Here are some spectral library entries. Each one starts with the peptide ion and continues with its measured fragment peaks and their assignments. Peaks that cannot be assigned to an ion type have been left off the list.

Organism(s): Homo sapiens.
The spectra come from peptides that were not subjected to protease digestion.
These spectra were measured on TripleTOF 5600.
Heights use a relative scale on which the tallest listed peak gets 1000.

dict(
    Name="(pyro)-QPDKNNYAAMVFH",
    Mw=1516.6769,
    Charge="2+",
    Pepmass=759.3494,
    ms2=[(110.071, 541, "imm. H"), (120.082, 189, "imm. F"), (156.076, 971, "y1"), (181.096, 117, "a2"), (244.130, 186, "int. DK"), (285.137, 109, "y2-H2O"), (303.144, 575, "y2"), (548.240, 125, "b5-H2O"), (566.256, 177, "b5"), (604.286, 101, "y5"), (663.254, 107, "b6-NH3"), (680.305, 114, "b6"), (914.395, 107, "b8"), (968.406, 119, "b9-NH3"), (985.447, 128, "b9"), (1116.502, 151, "b10"), (1198.528, 147, "b11-NH3"), (1215.560, 102, "b11"), (1362.618, 117, "b12"), (1517.679, 1000, "prec")]
)
Confidence: very strong, 99%

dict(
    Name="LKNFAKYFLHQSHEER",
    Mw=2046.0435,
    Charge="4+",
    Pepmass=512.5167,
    ms2=[(110.074, 442, "imm. H"), (120.083, 339, "imm. F"), (136.077, 203, "imm. Y"), (175.119, 198, "y1"), (234.124, 408, "int. NF-CO"), (242.186, 142, "b2"), (251.151, 134, "int. LH"), (262.118, 241, "int. NF"), (283.145, 235, "int. YF-CO"), (304.163, 521, "y2"), (311.140, 130, "int. YF"), (333.156, 213, "int. NFA"), (398.219, 116, "int. FLH"), (415.194, 106, "y3-H2O"), (433.206, 267, "y3"), (570.266, 408, "y4"), (574.337, 132, "b5"), (657.296, 920, "y5"), (767.348, 109, "y6-H2O"), (768.336, 332, "y6-NH3"), (785.355, 840, "y6"), (922.413, 822, "y7"), (1035.489, 310, "y8"), (1182.554, 472, "y9"), (1345.616, 774, "y10"), (1544.764, 303, "y12"), (1691.835, 270, "y13"), (1788.855, 175, "y14-NH3"), (1805.868, 1000, "y14"), (1915.949, 143, "y15-H2O"), (1933.969, 412, "y15")]
)
Confidence: very strong, 99%

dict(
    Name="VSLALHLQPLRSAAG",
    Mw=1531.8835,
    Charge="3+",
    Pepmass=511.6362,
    ms2=[(110.072, 392, "imm. H"), (159.114, 173, "a2"), (187.109, 160, "b2"), (201.123, 188, "int. SL"), (223.157, 139, "int. LH-CO"), (251.148, 288, "int. LH"), (272.163, 228, "int. SLA"), (322.187, 194, "int. ALH"), (435.279, 91, "int. LALH"), (461.251, 121, "y5"), (671.386, 996, "y7"), (717.413, 482, "y14++"), (781.435, 123, "y8-H2O"), (782.427, 215, "y8-NH3"), (799.447, 581, "y8"), (912.521, 664, "y9"), (1049.592, 634, "y10"), (1162.673, 191, "y11"), (1233.708, 376, "y12"), (1346.806, 915, "y13"), (1415.835, 119, "y14-H2O"), (1433.848, 1000, "y14"), (1532.889, 787, "prec")]
)
Confidence: very strong, 99%